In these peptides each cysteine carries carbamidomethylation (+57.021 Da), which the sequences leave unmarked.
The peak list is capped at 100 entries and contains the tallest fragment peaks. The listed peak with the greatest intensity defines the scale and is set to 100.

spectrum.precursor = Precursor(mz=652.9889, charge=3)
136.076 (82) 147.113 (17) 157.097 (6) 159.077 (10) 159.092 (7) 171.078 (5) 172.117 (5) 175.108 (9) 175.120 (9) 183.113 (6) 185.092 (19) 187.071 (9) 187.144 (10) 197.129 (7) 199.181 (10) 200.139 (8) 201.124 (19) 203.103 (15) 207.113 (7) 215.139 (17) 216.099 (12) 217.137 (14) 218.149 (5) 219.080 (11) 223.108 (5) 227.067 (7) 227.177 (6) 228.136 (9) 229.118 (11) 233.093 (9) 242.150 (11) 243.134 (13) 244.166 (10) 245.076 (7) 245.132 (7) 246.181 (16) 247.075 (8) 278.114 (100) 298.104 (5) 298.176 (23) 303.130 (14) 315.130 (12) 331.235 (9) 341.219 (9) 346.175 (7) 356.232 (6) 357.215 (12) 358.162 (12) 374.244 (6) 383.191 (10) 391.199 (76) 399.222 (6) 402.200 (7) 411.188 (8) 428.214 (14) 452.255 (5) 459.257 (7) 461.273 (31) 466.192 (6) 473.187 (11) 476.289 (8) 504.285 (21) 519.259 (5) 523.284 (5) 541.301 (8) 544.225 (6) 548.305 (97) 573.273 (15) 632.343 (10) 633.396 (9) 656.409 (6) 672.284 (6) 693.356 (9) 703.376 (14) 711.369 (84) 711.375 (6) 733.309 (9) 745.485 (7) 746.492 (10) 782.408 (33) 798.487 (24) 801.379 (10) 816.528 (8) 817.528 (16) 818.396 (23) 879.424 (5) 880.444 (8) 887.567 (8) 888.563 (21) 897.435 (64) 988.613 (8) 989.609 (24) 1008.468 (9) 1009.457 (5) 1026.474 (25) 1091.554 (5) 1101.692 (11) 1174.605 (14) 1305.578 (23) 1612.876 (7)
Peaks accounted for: 147.113 y(1) | 246.181 y(2) | 374.244 y(3) | 461.273 y(4) | 548.305 y(5) | 711.369 y(6) | 782.408 y(7) | 897.435 y(8) | 1026.474 y(9) | 278.114 b(2) | 391.199 b(3) | 504.285 b(4) | 632.343 b(5) | 703.376 b(6) | 356.232 y(3)-H2O | 357.215 y(3)-NH3 | 693.356 y(6)-H2O | 383.191 y(7)-NH3++ | 879.424 y(8)-H2O | 1008.468 y(9)-H2O | 1009.457 y(9)-NH3 | 801.379 b(7)-NH3 | 476.289 a(4) | 159.077 int AD-CO | 187.071 int AD | 199.181 int II-CO | 200.139 int NI-CO | 201.124 int DL-CO | 215.139 int LE-CO | 216.099 int SQ | 227.067 int ED-H2O | 227.177 int II | 228.136 int NI | 229.118 int DL | 242.150 int IQ | 243.134 int LE | 245.076 int ED | 303.130 int SSQ | 315.130 int QAD | 341.219 int NII | 358.162 int DLE | 402.200 int SSQV | 428.214 int IQAD | 466.192 int YSSQ | 473.187 int DLED | 136.076 Imm-Y
Potential peptides:
1. YNIIQADLEDAYSSQVK [99%]
Molecular formula: C86H133N21O31
Intensity explained: 65%
Bond coverage: 14 of 16
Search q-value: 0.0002
From protein: 26S proteasome regulatory subunit 6B homolog (SMACR_03700, A0A8S9A389)
Protein positions: 393-409
Organism: Sordaria macrospora

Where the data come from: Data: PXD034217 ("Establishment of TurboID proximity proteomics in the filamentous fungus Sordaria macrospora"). Species of origin: Sordaria macrospora. Digestion of the proteins employed trypsin. The instrument was Q Exactive HF. The software merged each recognised isotope cluster into one peak at charge 1.